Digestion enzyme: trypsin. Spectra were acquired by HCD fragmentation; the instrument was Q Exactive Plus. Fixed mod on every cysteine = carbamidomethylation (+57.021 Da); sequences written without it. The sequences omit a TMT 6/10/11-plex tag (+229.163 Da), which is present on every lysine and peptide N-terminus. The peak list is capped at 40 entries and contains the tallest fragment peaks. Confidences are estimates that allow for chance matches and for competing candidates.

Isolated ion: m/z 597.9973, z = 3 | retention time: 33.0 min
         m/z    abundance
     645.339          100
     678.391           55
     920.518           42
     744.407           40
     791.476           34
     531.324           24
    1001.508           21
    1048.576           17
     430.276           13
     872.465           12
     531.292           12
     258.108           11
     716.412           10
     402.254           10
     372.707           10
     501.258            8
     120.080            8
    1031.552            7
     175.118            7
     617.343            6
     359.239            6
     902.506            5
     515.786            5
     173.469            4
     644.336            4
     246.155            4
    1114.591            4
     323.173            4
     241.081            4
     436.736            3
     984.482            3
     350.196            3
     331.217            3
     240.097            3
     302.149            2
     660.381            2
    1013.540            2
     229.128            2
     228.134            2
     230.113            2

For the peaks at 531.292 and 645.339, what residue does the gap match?
gap=114.047; residue=asparagine (N); residue mass=114.043

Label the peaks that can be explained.
175.118 y1 +R, 246.155 y2 +A, 359.239 y3 +I, 430.276 y4 +A, 531.324 y5 +T, 678.391 y6 +F, 791.476 y7 +L, 920.518 y8 +E, 1048.576 y9 +Q, 331.217 b1 +T, 402.254 b2 +A, 531.292 b3 +E, 645.339 b4 +N, 744.407 b5 +V, 872.465 b6 +Q, 1001.508 b7 +E, 1114.591 b8 +L, 229.128 y2-NH3, 660.381 y6-H2O, 902.506 y8-H2O, 1031.552 y9-NH3, 515.786 y9-H2O++, 984.482 b7-NH3, 617.343 a4, 716.412 a5, 228.134 internal VQ, 230.113 internal QE-CO, 240.097 internal QE-H2O, 258.108 internal QE, 120.080 imm(F)

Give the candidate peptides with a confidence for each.
TAENVQELFTAIAR, 99%

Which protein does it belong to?
GTP-binding protein ypt5 (CTHT_0073810, G0SHY4, Chaetomium thermophilum), residues 168 to 181.

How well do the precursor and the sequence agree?
Since the calculated m/z is 597.9983, the error works out to -1.6 ppm.

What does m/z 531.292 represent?
The peak at m/z 531.292 is assigned to b3, which represents the first 3 residues (TAE), charge 1+.